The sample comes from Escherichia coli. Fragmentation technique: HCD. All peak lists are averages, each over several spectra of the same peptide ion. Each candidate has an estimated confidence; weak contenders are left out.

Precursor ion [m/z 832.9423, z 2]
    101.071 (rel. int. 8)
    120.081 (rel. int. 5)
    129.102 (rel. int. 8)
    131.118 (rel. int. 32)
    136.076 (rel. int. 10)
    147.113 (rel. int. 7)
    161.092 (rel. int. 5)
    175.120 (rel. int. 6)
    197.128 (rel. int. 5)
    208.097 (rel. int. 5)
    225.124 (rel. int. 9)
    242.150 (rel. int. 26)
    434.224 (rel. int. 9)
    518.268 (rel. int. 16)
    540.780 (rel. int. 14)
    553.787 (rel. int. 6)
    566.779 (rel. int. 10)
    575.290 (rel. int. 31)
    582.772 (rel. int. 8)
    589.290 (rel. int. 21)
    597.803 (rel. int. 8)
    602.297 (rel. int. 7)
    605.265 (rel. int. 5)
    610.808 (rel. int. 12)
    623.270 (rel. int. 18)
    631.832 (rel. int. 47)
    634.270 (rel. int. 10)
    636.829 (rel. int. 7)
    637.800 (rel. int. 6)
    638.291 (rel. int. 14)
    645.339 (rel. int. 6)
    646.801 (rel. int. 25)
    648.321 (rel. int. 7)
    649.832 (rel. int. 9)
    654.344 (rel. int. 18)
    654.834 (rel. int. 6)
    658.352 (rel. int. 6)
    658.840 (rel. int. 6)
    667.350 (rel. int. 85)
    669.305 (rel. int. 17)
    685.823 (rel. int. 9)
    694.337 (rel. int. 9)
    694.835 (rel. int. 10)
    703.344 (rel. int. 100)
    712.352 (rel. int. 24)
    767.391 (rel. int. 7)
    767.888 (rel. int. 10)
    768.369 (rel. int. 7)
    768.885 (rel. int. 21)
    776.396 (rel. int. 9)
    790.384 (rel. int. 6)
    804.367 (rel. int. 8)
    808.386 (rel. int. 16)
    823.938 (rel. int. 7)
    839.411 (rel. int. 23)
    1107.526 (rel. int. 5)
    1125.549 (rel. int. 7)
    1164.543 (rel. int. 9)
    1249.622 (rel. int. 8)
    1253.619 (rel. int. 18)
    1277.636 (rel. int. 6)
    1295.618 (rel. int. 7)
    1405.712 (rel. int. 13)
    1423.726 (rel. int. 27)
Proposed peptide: IQGIGAGFIPANLDLK with a potassium ion in place of a proton (+37.956 Da) (unlocalised)
Conf.: 0.90
Taxon: Escherichia coli
Explained peaks:
808.386: y7+
1125.549: y10+
1253.619: y12+
1423.726: y14+
712.352: y14++
776.396: y15++
242.150: b2+
623.270: y5-NH3+
790.384: y7-H2O+
1107.526: y10-H2O+
1405.712: y14-H2O+
703.344: y14-H2O++
767.391: y15-H2O++
767.888: y15-NH3++
225.124: b2-NH3+
823.938: precursor-H2O++
101.071: immonium Q
120.081: immonium F